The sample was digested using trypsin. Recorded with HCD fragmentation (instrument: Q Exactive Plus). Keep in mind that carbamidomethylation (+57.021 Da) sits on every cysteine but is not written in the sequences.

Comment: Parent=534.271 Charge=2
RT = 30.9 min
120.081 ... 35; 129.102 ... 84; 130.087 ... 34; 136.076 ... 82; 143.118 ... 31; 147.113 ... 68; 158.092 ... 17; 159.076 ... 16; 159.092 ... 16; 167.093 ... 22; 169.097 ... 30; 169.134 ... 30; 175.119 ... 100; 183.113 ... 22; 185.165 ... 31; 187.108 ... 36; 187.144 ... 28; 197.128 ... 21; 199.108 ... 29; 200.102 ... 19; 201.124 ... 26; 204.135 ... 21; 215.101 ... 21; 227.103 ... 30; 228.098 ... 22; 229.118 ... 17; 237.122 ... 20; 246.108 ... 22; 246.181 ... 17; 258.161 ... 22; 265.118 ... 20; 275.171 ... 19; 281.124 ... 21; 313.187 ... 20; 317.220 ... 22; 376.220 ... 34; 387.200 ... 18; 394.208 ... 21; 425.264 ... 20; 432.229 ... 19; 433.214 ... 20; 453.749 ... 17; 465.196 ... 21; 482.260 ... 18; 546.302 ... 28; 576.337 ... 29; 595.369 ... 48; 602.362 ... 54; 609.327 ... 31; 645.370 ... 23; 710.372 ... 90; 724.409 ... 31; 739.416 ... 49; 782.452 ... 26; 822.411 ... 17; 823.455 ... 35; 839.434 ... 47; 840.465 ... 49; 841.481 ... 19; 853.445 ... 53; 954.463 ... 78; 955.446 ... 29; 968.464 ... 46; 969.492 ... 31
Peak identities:
y1-18	129.102
y1-17	130.087
immonium Y	136.076
y1	147.113
a2	187.108
y2-17	201.124
b2	215.101
y3	275.171
y4	376.220
y6	576.337
y9	853.445
y10	968.464
Candidates, best first:
1. VDGGYSLTGAK (prob. 0.99)
Modifications: none | Theoretical neutral mass: 1066.5295 Da | Share of listed intensity explained: 26% | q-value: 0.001 | Measured neutral mass: 1066.527 Da